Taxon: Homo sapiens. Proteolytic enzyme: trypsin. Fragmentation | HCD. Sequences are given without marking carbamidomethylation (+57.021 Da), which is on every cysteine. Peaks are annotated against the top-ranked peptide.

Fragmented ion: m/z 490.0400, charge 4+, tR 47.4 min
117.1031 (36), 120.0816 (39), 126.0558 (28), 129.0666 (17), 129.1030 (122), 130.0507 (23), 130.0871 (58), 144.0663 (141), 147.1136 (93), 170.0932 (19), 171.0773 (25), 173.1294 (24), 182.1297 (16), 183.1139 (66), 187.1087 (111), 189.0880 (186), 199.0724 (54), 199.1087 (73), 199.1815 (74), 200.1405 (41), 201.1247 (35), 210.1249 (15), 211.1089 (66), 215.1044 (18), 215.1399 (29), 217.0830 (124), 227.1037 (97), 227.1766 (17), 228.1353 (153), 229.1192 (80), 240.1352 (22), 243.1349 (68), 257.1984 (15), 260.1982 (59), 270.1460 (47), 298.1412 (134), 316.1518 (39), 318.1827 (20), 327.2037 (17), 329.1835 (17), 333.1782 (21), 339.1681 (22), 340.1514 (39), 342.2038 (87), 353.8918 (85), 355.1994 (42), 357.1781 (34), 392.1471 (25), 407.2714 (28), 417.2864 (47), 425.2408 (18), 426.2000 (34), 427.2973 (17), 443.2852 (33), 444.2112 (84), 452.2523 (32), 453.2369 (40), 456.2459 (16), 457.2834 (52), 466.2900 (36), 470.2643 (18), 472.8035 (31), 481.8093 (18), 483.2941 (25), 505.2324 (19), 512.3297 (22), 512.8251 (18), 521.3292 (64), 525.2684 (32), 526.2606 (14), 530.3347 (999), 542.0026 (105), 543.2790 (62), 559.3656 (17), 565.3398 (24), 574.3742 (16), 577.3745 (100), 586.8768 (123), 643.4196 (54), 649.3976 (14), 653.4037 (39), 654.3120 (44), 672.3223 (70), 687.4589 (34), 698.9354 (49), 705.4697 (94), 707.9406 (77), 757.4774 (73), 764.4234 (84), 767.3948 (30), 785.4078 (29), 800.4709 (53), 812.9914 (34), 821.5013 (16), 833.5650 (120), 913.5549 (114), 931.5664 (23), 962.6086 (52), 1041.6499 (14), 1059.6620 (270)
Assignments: 530.3347 -> y9^2 | 1059.6620 -> y9 | 189.0880 -> a2 | 228.1353 -> VQ internal | 298.1412 -> b3-18 | 217.0830 -> b2 | 586.8768 -> y10^2 | 129.1030 -> y1-18 | 833.5650 -> y7 | 577.3745 -> y5 | 227.1037 -> PE internal | 705.4697 -> y6 | 147.1136 -> y1 | 342.2038 -> VEL internal | 353.8918 -> y9^3 | 444.2112 -> b4 | 229.1192 -> VE internal | 707.9406 -> y12^2 | 199.1815 -> LI-28 internal | 199.1087 -> PE-28 internal | 757.4774 -> y13^2 | 672.3223 -> b6 | 243.1349 -> EL internal | 183.1139 -> TV-18 internal | 211.1089 -> VE-18 internal | 521.3292 -> y9-18^2 | 543.2790 -> b5 | 260.1982 -> y2 | 130.0871 -> y1-17 | 199.0724 -> b2-18 | 643.4196 -> y11^2 | 962.6086 -> y8 | 698.9354 -> y12-18^2 | 417.2864 -> y7^2 | 654.3120 -> b6-18 | 355.1994 -> PEK internal | 200.1405 -> VQ-28 internal | 316.1518 -> b3 | 653.4037 -> PEKKGL internal | 120.0816 -> immonium F | 201.1247 -> TV internal | 812.9914 -> y14-17^2 | 426.2000 -> b4-18 | 357.1781 -> QVE internal | 525.2684 -> b5-18 | 472.8035 -> y8-18^2 | 767.3948 -> b7-18 | 215.1399 -> EL-28 internal | 785.4078 -> b7 | 407.2714 -> y3 | 483.2941 -> PEKK internal | 173.1294 -> TV-28 internal | 339.1681 -> QVE-18 internal | 318.1827 -> GLF internal | 481.8093 -> y8^2 | 470.2643 -> QVEL internal | 329.1835 -> TVQ internal | 227.1766 -> LI internal | 327.2037 -> VQV internal | 821.5013 -> y14^2 | 456.2459 -> VQVE internal | 257.1984 -> KK internal | 1041.6499 -> y9-18
Proposed peptide: DTVQVELIPEKKGLFLK, probability 0.99
Chemical formula: C91H153N21O26; Calculated monoisotopic mass: 1956.1296 Da; Mass error: +0.7 ppm; Order not fixed by the main ion series: D1-T2, G13-L14